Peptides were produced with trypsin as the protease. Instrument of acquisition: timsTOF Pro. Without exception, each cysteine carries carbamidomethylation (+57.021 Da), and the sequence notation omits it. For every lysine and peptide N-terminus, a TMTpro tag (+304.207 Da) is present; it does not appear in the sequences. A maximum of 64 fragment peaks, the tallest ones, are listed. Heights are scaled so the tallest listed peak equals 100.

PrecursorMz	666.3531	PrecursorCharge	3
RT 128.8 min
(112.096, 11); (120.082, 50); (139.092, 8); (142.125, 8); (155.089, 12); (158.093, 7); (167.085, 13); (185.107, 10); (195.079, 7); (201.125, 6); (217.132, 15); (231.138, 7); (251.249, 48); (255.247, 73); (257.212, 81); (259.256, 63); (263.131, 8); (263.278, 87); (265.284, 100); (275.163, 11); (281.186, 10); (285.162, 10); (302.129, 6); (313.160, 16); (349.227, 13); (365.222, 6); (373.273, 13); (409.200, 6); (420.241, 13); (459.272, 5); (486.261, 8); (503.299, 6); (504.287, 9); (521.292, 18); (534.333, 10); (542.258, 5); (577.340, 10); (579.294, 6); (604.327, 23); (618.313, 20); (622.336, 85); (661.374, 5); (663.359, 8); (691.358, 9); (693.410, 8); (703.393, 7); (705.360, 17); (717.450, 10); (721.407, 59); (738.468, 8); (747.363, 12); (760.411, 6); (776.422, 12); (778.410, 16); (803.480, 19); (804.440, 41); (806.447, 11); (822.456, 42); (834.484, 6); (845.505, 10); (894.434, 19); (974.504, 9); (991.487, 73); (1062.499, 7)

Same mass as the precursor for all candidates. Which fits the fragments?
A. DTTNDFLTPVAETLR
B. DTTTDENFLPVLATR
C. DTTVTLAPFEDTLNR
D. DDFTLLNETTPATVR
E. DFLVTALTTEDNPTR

C - DTTVTLAPFEDTLNR.

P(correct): 0.99
Fragment matches:
imm F 120.08
y1-NH3 158.09
b1 420.24
y4-NH3 486.26
y4 503.30
b2 521.29
y10-H2O++ 579.29
b3-H2O 604.33
y5 618.31
b3 622.34
a4 693.41
b4-H2O 703.39
b4 721.41
y6 747.36
b5-H2O 804.44
b5 822.46
y7 894.43
y8 991.49